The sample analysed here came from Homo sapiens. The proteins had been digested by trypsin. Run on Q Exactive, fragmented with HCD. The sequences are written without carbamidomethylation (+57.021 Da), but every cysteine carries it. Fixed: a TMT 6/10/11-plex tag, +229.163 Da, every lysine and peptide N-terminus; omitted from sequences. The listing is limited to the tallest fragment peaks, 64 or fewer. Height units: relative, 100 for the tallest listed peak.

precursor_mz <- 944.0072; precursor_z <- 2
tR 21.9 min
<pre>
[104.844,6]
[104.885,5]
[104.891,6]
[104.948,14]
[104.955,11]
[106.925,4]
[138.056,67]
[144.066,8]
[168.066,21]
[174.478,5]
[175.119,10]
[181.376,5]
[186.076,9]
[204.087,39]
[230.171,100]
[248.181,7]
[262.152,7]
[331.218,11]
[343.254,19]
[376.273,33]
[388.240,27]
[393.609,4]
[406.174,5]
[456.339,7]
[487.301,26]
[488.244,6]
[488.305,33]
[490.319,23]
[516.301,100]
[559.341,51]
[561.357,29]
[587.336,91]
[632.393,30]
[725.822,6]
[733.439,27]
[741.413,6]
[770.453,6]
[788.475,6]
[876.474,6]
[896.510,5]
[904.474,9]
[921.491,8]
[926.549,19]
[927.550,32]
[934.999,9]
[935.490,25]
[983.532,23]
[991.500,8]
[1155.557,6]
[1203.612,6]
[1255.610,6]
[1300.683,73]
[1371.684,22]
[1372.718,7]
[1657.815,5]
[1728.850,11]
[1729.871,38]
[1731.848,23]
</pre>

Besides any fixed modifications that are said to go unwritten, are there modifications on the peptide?
No reportable modification.

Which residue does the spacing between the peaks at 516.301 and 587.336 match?
The interval measures 71.035 and matches alanine (A), residue mass 71.037.

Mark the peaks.
y1 at 376.273; y2 at 490.319; y3 at 561.357; y4 at 632.393; y5 at 733.439; y6 at 896.510; y7 at 983.532; y9 at 1203.612; y10 at 1300.683; y11 at 1371.684; b1 at 331.218; b2 at 388.240; b3 at 516.301; b4 at 587.336; b6 at 741.413; b7 at 904.474; b8 at 991.500; b10 at 1255.610; a3 at 488.305; a4 at 559.341; a7 at 876.474; p-H2O 2+ at 934.999; p-NH3 2+ at 935.490; cleaved tag at 230.171

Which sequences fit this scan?
TGQAPGYSYTAANK
Chance of being right: 0.99

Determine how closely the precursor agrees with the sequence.
Error in ppm: +3.1 (calculated m/z 944.0043).

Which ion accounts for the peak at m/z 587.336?
m/z 587.336 is due to b4, that is, the first 4 residues (TGQA), charge 1+.

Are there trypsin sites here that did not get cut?
It has none.

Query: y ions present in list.
y1, y2, y3, y4, y5, y6, y7, y9, y10 and y11.